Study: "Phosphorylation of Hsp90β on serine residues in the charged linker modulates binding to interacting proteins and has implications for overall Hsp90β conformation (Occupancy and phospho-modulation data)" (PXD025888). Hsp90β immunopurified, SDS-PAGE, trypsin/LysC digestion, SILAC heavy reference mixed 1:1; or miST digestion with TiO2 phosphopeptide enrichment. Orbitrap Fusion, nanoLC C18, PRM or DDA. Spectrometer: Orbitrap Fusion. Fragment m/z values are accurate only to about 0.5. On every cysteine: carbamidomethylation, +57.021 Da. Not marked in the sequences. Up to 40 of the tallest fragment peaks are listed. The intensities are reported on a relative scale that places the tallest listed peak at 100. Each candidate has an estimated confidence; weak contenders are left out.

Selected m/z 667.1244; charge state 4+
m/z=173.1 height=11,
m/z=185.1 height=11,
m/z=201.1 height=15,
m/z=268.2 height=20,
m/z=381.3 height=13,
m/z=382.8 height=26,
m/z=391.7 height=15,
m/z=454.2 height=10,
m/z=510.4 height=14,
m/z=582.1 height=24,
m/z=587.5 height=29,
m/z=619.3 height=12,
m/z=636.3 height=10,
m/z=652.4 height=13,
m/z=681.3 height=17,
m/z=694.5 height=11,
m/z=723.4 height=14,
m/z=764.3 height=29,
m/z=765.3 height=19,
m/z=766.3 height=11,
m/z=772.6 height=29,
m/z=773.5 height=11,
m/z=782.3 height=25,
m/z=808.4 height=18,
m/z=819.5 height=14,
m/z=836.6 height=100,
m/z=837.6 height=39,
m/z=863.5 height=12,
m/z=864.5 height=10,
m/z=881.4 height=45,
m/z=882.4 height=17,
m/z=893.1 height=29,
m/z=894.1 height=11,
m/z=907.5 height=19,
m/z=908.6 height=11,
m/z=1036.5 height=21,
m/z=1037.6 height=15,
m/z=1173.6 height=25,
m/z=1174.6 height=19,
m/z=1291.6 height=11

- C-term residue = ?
  It is lysine (K).

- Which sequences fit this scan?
  SK(+8)DDQVTVIGAGVTLHEALAAAELLK(+8) (prob. 0.99)

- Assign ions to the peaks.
  y17++ or y8 836.6
b8 881.4
b7-H2O 764.3
y15++ 772.6
y18++ 893.1
y11++ 587.5
y11 1173.6
b7 782.3
b5 582.1
y10 1036.5
y2 268.2
y11 13C 1174.6
y9 907.5
y16++ 808.4
b6 or b14-H2O++ 681.3
b8 13C 882.4
y10 13C 1037.6
b7++ 391.7
y8-NH3 819.5
y4 510.4
y7 723.4
y6 652.4
y3 381.3
b8-H2O 863.5
y13++ 694.5
y9 13C 908.6
b4 or y9++ 454.2

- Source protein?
  Transketolase (TKT, P29401), residues 498 to 523.

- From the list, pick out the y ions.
  y2, y3, y4, y6, y7, y9, y10, y11, y13, y15, y16 and y18.